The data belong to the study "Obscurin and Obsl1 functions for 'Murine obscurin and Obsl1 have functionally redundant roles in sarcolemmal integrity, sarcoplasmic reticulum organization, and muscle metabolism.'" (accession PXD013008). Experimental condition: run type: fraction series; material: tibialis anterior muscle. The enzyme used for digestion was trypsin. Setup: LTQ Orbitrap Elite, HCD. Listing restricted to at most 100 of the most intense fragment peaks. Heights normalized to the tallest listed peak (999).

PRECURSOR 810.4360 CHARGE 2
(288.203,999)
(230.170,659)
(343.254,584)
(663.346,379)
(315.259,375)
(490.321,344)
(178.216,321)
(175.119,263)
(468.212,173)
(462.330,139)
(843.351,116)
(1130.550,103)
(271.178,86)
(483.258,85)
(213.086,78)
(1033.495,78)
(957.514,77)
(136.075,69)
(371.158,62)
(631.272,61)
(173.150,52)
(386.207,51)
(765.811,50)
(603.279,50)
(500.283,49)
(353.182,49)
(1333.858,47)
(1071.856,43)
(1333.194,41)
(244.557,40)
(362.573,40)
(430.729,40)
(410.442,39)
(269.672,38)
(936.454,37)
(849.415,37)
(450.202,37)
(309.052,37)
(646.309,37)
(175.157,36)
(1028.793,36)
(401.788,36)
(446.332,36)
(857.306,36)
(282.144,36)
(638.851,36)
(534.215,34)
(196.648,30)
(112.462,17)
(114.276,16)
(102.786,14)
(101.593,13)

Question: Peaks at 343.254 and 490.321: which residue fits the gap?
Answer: Between the peaks lies a gap of 147.067, matching phenylalanine (F), for which the residue mass is 147.068.

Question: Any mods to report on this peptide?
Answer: Yes, it bears a TMT 6/10/11-plex tag on the N-terminus.

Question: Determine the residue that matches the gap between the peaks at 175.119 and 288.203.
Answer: Between the peaks lies a gap of 113.084, matching leucine or isoleucine (L/I), for which the residue mass is 113.084.

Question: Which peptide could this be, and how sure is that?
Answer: (tmt)-LFPPSADYPDLR
Confidence in the match: secure

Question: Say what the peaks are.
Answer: 136.08 imm. Y | 175.12 y1 | 213.09 internal PD | 230.17 tag ion | 271.18 y2-NH3 | 282.14 internal PPS | 288.20 y2 | 315.26 a1 | 343.25 b1 | 353.18 internal PPSA | 371.16 internal PSAD | 386.21 y3-NH3 | 462.33 a2 | 468.21 internal PPSAD | 483.26 y4-NH3 | 490.32 b2 | 500.28 y4 | 631.27 internal PPSADY | 663.35 y5 | 849.42 y7 | 1033.50 y9 | 1130.55 y10

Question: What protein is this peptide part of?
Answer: Creatine kinase S-type, mitochondrial (Ckmt2, Q6P8J7), residues 47 to 58.

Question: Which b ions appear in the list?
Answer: b1 and b2.

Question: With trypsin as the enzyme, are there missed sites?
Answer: Zero missed sites.